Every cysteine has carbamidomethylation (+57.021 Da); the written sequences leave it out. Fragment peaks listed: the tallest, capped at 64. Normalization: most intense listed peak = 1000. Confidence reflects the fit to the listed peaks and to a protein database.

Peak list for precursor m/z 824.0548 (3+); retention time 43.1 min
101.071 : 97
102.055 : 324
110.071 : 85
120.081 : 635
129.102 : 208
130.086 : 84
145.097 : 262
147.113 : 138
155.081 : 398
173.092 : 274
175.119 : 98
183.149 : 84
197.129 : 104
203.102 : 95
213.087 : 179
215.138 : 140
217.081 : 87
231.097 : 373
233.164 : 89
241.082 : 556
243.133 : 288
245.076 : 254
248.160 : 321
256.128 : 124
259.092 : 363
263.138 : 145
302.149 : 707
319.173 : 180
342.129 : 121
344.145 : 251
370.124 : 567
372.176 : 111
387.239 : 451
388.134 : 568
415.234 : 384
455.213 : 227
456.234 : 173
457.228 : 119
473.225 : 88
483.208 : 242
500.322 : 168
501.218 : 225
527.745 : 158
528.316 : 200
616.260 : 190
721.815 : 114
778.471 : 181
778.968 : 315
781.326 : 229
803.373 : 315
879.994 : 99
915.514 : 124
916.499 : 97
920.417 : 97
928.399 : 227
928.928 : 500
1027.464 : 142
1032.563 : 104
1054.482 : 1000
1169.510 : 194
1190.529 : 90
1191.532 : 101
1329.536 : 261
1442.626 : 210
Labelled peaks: 175.119 = y1 +R; 319.173 = y3 +SG; 456.234 = y4 +H; 616.260 = y5 +C; 1054.482 = y9; 527.745 = y9^2+; 1169.510 = y10 +D; 1329.536 = y11 +C; 1442.626 = y12 +L; 721.815 = y12^2+; 928.928 = y16^2+; 259.092 = b2 +EE; 388.134 = b3 +E; 501.218 = b4 +I; 920.417 = y16-17^2+; 241.082 = b2-18; 370.124 = b3-18; 483.208 = b4-18; 102.055 = a1; 231.097 = a2; 473.225 = a4; 155.081 = int. PG; 213.087 = int. DP; 215.138 = int. EI-28; 243.133 = int. EI; 302.149 = int. PGF; 372.176 = int. EEI; 415.234 = int. LPGF; 528.316 = int. PGFIL; 110.071 = imm H; 120.081 = imm F
Proposed peptide: EEEILPGFILCDPNNLCHSGR
P(correct): 99%
Other contenders: none close
Modifications: only the fixed ones
Elemental formula: C105H164N30O35S2
Calculated monoisotopic mass: 2469.1417 Da
Mass error: +0.4 ppm
Backbone bonds with an ion: 12 of 20
Protein match: Eukaryotic peptide chain release factor GTP-binding subunit ERF3A (GSPT1, P15170)
Taxon: Homo sapiens
Neutral mass: 2469.143 Da
Order not fixed by the main ion series: P6-I9, P13-L16, S19-G20

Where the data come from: Origin (species): Homo sapiens. Experimental condition: run type: fraction series; strain: MHCC97H; material: cells; health: hepatocellular carcinoma; method: Q Exactive, data-dependent LC-MS/MS. Ions fragmented via HCD.